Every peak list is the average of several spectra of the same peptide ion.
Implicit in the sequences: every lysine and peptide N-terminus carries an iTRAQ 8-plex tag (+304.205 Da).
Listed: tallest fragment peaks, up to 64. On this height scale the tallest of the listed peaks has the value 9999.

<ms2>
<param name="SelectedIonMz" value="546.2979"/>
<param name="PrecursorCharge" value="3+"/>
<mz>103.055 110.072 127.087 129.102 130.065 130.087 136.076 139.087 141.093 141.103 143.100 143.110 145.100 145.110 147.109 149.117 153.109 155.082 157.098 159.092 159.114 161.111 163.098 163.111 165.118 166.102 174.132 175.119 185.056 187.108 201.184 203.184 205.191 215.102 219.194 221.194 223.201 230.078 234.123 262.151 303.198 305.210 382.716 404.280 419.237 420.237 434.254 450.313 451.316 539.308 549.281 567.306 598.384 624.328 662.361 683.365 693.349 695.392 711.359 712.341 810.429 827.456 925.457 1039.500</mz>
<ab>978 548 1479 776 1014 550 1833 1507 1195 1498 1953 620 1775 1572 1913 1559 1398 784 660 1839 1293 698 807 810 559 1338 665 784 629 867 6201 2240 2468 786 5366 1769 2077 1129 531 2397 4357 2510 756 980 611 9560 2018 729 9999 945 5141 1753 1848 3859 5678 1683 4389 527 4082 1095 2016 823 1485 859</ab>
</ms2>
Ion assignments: 451.316 -> y1 +K, 598.384 -> y2 +F, 827.456 -> y4 +DN, 420.237 -> b1 +D, 567.306 -> b2 +F, 624.328 -> b3 +G, 711.359 -> b4 +S, 810.429 -> b5 +V, 925.457 -> b6 +D, 1039.500 -> b7 +N, 693.349 -> b4-H2O, 539.308 -> a2, 683.365 -> a4, 305.210 -> whole tag
Ranking: {"DFGSVDNFK": "99%"}
Formula: C60[13C]14H113N17[15N]2O22; Calculated monoisotopic mass: 1635.8718 Da; Intensity explained: 36%; Protein's organism: Escherichia coli; Residues whose order the peaks leave open: none

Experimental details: This one is from Escherichia coli. The technique used to fragment the peptides was HCD.